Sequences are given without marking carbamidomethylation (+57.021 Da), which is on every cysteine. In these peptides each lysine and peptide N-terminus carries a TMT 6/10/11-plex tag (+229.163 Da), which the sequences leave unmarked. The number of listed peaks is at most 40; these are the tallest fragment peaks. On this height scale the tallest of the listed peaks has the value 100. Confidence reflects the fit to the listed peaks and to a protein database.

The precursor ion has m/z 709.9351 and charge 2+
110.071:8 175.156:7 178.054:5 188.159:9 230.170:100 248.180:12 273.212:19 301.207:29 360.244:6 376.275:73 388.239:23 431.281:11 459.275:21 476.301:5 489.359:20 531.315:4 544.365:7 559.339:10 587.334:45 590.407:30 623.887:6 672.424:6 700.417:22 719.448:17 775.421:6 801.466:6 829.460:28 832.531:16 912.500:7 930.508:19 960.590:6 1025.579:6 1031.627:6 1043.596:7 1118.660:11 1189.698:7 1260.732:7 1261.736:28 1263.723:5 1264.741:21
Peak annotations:
376.275,y1 +K
489.359,y2 +I
590.407,y3 +T
719.448,y4 +E
832.531,y5 +L
960.590,y6 +Q
1031.627,y7 +A
1118.660,y8 +S
301.207,b1 +A
388.239,b2 +S
459.275,b3 +A
587.334,b4 +Q
700.417,b5 +L
829.460,b6 +E
930.508,b7 +T
1043.596,b8 +I
912.500,b7-H2O
1025.579,b8-H2O
273.212,a1
360.244,a2
431.281,a3
559.339,a4
672.424,a5
801.466,a6
230.170,cleaved tag
ID: ASAQLETIK
P(correct): 99%
Calculated monoisotopic mass: 1417.8546 Da; Intensity explained: 80%; Backbone bonds with an ion: 8 of 8; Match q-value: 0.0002; Residues whose order the peaks leave open: none

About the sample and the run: Peptides were generated by digestion with trypsin.